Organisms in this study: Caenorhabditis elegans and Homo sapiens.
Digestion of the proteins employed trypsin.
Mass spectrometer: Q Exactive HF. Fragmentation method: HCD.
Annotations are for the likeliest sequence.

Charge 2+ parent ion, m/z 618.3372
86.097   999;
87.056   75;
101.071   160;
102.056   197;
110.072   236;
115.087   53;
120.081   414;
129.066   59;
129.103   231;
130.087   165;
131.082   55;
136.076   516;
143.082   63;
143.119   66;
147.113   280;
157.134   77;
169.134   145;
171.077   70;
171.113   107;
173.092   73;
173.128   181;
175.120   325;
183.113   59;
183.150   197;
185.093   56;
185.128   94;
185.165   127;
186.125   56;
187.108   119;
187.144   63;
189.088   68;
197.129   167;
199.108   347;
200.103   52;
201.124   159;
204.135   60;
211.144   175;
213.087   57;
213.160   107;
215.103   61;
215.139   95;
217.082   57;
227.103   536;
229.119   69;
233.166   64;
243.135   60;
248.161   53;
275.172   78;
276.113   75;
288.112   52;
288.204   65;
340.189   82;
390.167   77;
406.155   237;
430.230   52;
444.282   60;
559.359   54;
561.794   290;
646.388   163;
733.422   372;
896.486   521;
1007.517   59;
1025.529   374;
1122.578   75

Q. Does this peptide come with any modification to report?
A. None.

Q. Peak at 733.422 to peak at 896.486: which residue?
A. Taking the difference yields 163.064, in agreement with tyrosine (Y), residue mass 163.063.

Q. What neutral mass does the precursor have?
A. Neutral mass = 2 × (m/z − 1.00728) = 1234.660 Da.

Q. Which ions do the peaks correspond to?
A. imm(L/I) (86.097), PE internal (227.103), y8 (896.486), imm(Y) (136.076), y9 (1025.529), y7 (733.422), PE-28 internal (199.108), y1 (175.120), y10^2 (561.794), imm(E) (102.056), a2 (183.150), b2 (211.144), y6 (646.388), AI internal (185.128), b3 (340.189), AI-28 internal (157.134), PEY internal (390.167), y10 (1122.578), y2 (288.204), y9-18 (1007.517), y5 (559.359)

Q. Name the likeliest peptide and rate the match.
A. LPEYSSSAILR (confidence 0.99)

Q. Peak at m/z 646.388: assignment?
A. The ion observed at m/z 646.388 is y6. It represents the last 6 residues (SSAILR), charge 1+.

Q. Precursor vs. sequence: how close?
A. Since the calculated m/z is 618.3352, the error works out to +3.3 ppm.

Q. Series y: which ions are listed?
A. y1, y2, y5, y6, y7, y8, y9 and y10.